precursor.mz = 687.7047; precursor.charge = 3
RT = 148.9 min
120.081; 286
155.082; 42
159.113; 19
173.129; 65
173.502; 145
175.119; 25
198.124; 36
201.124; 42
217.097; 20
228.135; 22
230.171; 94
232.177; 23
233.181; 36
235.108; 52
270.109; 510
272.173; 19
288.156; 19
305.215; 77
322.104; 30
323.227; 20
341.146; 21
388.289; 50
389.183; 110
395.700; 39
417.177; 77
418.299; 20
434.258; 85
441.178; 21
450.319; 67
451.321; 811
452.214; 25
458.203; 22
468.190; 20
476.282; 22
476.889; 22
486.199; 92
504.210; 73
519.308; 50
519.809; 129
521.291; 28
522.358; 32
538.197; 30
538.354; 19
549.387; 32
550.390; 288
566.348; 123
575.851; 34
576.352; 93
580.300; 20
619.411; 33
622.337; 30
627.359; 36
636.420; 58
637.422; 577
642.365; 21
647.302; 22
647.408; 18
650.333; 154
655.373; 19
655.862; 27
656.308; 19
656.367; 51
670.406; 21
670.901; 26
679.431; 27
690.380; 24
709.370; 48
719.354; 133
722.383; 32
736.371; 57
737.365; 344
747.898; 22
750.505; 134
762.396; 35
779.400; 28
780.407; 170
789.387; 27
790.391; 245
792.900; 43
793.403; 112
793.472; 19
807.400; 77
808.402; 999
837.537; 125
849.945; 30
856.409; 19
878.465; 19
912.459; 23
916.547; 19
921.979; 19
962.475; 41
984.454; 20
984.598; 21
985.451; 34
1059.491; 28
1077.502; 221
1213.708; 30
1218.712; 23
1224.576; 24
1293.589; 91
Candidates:
1. [+304.2071]-ESESAPGDFSLSVK[+304.2071] - confident
Chemical formula: C78[13C]14H147N17[15N]4O31
Mass error: -0.0 ppm
Share of listed intensity explained: 70%
Bond coverage: 12 of 13
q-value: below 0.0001
Source protein: Growth factor receptor-bound protein 2 (Grb2, Q60631)
Measured neutral mass: 2060.092 Da
Fragment annotation: 451.321 = y1 +K[+304.2071] | 550.390 = y2 +V | 637.422 = y3 +S | 750.505 = y4 +L | 837.537 = y5 +S | 627.359 = y9^2+ | 434.258 = b1 +[+304.2071]-E | 521.291 = b2 +S | 650.333 = b3 +E | 737.365 = b4 +S | 808.402 = b5 +A | 962.475 = b7 +PG | 1077.502 = b8 +D | 1224.576 = b9 +F | 619.411 = y3-18 | 762.396 = y12-17^2+ | 719.354 = b4-18 | 790.391 = b5-18 | 1059.491 = b8-18 | 1293.589 = b10-18 | 622.337 = a3 | 709.370 = a4 | 780.407 = a5 | 155.082 = int PG | 173.129 = int SL-28 | 201.124 = int SL | 217.097 = int FS-18 | 235.108 = int FS | 270.109 = int PGD | 288.156 = int SLS | 341.146 = int APGD | 417.177 = int PGDF | 504.210 = int PGDFS | 120.081 = Imm-F | 305.215 = cleaved tag

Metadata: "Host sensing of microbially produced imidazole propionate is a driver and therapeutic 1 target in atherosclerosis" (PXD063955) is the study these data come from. Sampled organism(s): Mus musculus. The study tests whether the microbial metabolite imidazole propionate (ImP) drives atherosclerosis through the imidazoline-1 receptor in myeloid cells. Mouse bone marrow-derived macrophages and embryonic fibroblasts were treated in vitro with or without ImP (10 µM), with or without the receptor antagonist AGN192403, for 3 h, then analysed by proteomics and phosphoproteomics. The protein sample was treated with trypsin for digestion. The mass spectrometer used was Orbitrap Fusion, with HCD as the fragmentation method.